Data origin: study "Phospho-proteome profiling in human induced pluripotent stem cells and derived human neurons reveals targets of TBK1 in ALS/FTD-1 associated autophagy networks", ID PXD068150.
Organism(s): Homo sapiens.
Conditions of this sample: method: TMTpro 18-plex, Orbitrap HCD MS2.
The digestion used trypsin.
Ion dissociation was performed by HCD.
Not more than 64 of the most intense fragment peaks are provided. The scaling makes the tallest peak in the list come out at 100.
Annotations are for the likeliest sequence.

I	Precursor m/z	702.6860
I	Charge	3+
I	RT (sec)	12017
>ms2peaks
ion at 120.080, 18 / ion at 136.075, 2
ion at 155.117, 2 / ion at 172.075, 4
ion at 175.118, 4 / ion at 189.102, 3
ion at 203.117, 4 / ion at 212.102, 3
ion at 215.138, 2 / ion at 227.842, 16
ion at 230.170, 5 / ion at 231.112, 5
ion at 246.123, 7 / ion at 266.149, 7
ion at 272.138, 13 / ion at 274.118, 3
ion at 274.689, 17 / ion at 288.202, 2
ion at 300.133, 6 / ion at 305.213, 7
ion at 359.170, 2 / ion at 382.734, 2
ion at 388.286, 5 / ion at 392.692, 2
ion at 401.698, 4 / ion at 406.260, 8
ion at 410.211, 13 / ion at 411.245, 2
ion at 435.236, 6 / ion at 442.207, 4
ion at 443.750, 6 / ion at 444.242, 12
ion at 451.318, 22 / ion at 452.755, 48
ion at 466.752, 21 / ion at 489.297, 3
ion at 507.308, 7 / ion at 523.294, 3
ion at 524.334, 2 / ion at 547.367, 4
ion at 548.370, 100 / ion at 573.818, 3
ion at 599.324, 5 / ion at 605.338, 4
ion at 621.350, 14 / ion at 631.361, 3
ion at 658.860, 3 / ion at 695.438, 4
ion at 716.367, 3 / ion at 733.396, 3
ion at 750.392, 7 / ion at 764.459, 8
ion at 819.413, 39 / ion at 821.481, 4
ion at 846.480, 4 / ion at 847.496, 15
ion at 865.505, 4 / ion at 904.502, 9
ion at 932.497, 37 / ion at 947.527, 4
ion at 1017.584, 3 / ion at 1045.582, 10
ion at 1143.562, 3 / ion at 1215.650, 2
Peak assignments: y1 +K[TMTpro] = 451.318 | y2 +P = 548.370 | y2++ = 274.689 | y3 +F = 695.438 | b1 +[TMTpro]-T = 406.260 | b2 +T = 507.308 | b3 +N = 621.350 | b4 +E = 750.392 | b7 +S[Phospho]LL = 1143.562 | y4-H3PO4 = 764.459 | y4-H3PO4++ = 382.734 | y5-H3PO4 = 865.505 | b2-H2O = 489.297 | b5-H3PO4 = 819.413 | b6-H3PO4 = 932.497 | b7-H3PO4 = 1045.582 | internal LT = 215.138 | immonium F = 120.080 | cleaved tag = 305.213
Peptide: [TMTpro]-TTNES[Phospho]LLTS[Phospho]FPK[TMTpro], 0.98
Molecular formula: C75[13C]14H148N16[15N]4O33P2
Calculated monoisotopic mass: 2105.0344 Da
Precursor error: +0.8 ppm
Protein: RB1-inducible coiled-coil protein 1 (RB1CC1, Q8TDY2)
Taxon: Homo sapiens
Observed mass: 2105.036 Da